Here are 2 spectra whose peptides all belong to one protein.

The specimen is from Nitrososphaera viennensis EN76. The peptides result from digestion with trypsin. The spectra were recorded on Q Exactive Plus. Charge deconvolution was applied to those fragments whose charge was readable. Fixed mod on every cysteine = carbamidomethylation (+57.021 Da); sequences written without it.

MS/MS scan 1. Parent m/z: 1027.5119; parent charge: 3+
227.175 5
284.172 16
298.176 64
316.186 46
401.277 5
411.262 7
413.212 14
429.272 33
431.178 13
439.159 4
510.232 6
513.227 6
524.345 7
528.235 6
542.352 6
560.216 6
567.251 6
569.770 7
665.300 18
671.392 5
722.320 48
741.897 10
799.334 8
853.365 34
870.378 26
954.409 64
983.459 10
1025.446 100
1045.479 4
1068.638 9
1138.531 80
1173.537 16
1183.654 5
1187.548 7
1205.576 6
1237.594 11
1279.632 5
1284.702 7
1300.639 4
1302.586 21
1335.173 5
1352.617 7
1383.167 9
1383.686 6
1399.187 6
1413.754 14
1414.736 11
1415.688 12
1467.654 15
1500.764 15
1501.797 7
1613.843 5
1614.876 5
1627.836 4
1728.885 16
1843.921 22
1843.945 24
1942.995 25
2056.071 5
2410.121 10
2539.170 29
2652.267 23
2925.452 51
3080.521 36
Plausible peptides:
1. TTLLLEGALRDTESIDDVIATMGHDEKH, probability 0.99
Peak annotations:
227.175: internal-LL
284.172: y2
298.176: b3-H2O
316.186: b3
401.277: a4
411.262: b4-H2O
413.212: y3
429.272: b4
431.178: internal-SIDD
439.159: internal-GHDE
510.232: y4-H2O
513.227: y9²⁺
524.345: b5-H2O
528.235: y4
542.352: b5
569.770: y10²⁺
665.300: y5
671.392: b6
722.320: y6
741.897: b14-H2O²⁺
853.365: y7
954.409: y8
1025.446: y9
1068.638: b10
1138.531: y10
1183.654: b11
1205.576: y22²⁺
1237.594: y11
1284.702: b12
1352.617: y12
1383.167: y25²⁺
1399.187: b26²⁺
1413.754: b13
1467.654: y13
1500.764: b14
1613.843: b15
1728.885: b16
1843.921: b17
1942.995: b18
2056.071: b19
2410.121: y22
2539.170: y23
2652.267: y24
2925.452: b27
3080.521: precursor

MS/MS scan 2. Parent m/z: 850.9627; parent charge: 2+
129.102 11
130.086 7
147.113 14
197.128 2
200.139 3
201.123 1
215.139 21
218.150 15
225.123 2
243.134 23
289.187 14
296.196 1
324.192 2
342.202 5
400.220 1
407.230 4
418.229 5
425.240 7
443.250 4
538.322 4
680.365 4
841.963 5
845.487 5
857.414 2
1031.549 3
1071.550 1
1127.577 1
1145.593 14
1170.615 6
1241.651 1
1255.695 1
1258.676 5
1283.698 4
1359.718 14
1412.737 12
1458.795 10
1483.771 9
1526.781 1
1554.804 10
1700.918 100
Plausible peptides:
1. EIVTINADRSALEAAK, probability 0.99
Peak annotations:
129.102: y1-H2O
130.086: y1-NH3
147.113: y1
200.139: y2-H2O
201.123: y2-NH3
215.139: a2
218.150: y2
225.123: b2-H2O
243.134: b2
289.187: y3
324.192: b3-H2O
342.202: b3
400.220: y4-H2O
418.229: y4
425.240: b4-H2O
443.250: b4
538.322: b5-H2O
680.365: y13²⁺
841.963: precursor-H2O²⁺
845.487: y8
1031.549: y10
1127.577: y11-H2O
1145.593: y11
1170.615: b11
1241.651: y12-NH3
1255.695: a12
1258.676: y12
1283.698: b12
1359.718: y13
1412.737: b13
1458.795: y14
1483.771: b14
1554.804: b15
1700.918: precursor

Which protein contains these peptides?
Putative signal transduction protein with CBS domains (NVIE_006340, A0A060HDR3).

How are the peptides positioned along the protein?
EIVTINADRSALEAAK (31-46), TTLLLEGALRDTESIDDVIATMGHDEKH (145-172).

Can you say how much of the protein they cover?
Out of 172 residues, 44; that is 26%.